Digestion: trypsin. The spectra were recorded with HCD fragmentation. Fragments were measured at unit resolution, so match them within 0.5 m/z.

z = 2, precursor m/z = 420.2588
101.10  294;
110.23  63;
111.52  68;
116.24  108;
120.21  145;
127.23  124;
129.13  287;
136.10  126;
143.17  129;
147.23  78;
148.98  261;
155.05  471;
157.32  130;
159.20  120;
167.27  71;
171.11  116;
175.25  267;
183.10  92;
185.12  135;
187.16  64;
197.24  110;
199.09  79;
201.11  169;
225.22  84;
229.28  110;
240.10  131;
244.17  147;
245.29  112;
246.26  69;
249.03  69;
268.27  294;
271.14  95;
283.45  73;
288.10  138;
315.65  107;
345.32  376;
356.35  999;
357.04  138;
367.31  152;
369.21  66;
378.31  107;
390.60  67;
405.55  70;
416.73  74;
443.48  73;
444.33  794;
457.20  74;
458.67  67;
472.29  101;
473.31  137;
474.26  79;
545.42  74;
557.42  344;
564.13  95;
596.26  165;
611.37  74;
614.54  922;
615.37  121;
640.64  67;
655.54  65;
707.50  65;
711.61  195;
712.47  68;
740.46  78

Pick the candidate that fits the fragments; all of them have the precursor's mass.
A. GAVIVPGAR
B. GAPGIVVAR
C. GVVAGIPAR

Answer: B (GAPGIVVAR).

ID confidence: firm, 99%
Fragment ions:
175.25 y1
246.26 y2
345.32 y3
444.33 y4
557.42 y5
614.54 y6
711.61 y7
356.35 y7++
129.13 b2
378.31 b5-H2O
101.10 a2
615.37 y6 13C
712.47 y7 13C